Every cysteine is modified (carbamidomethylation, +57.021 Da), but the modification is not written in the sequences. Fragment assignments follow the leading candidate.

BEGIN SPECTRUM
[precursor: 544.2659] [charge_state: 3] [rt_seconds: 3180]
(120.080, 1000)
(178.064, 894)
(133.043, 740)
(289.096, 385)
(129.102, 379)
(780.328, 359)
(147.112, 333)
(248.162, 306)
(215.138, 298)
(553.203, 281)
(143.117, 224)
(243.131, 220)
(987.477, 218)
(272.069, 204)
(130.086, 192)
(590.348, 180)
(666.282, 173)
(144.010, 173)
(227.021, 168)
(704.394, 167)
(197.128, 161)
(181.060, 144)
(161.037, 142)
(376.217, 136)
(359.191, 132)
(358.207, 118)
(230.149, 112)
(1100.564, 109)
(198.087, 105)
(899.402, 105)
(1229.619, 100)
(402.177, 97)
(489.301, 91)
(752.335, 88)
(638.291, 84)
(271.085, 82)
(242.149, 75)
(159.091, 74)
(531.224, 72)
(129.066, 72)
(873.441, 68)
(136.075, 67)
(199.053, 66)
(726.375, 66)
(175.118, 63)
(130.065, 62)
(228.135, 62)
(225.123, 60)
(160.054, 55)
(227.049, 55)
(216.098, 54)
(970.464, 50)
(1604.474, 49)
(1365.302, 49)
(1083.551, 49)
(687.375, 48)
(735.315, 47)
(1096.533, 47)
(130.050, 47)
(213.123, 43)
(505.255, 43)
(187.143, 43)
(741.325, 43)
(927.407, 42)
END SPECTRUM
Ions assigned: y1 +K at 147.11, y2 +T at 248.16, y3 +Q at 376.22, y4 +L at 489.30, y5 +T at 590.35, y6 +N at 704.39, y10 at 1229.62, b2 +CQ at 289.10, b3 +L at 402.18, b4 +E(na) at 553.20, b5 +I at 666.28, b6 +N at 780.33, b7 +F at 927.41, y1-H2O at 129.10, y1-NH3 at 130.09, y2-H2O at 230.15, y3-H2O at 358.21, y3-NH3 at 359.19, y6-NH3 at 687.38, b2-H2O at 271.09, b2-NH3 at 272.07, a1 at 133.04, a5 at 638.29, a6 at 752.34, a7 at 899.40, internal TL-CO at 187.14, internal TL-H2O at 197.13, internal NT-H2O at 198.09, internal TL at 215.14, internal NT at 216.10, internal IN at 228.14, internal QL at 242.15, immonium F at 120.08
Plausible peptides: {"CQLEINFNTLQTK with a sodium ion in place of a proton (+21.982 Da) (unlocalised)": 0.90}
Observed mass: 1629.776 Da

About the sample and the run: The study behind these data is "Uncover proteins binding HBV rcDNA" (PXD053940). The material is from Homo sapiens. Proteins were proteolysed with trypsin. Acquisition details: instrument Orbitrap Exploris 480, fragmentation HCD.